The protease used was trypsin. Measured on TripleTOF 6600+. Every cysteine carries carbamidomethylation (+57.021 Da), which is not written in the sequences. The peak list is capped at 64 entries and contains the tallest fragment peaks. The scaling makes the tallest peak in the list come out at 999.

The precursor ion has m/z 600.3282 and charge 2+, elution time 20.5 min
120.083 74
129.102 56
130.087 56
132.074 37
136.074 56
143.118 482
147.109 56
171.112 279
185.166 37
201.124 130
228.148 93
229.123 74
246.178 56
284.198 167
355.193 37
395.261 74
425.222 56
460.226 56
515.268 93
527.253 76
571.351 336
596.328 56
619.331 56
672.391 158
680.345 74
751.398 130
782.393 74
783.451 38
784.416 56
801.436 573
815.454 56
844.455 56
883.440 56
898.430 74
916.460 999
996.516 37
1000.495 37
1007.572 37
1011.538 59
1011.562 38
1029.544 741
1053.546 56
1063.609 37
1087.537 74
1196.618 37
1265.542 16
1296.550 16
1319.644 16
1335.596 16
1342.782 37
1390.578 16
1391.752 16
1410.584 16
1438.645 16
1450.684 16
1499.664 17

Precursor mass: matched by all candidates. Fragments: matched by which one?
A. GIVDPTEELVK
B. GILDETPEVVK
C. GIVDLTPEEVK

Answer: B
Matched ions (b and y): 6 for A, 10 for B and 6 for C.

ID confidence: 99%
Marked peaks: y1-H2O at 129.102; y1-NH3 at 130.087; a2 at 143.118; b2 at 171.112; y2 at 246.178; b3 at 284.198; y9^2 at 515.268; y5 at 571.351; y6 at 672.391; y7-NH3 at 784.416; y7 at 801.436; y8 at 916.460; y9-H2O at 1011.538; y9 at 1029.544; b10 at 1053.546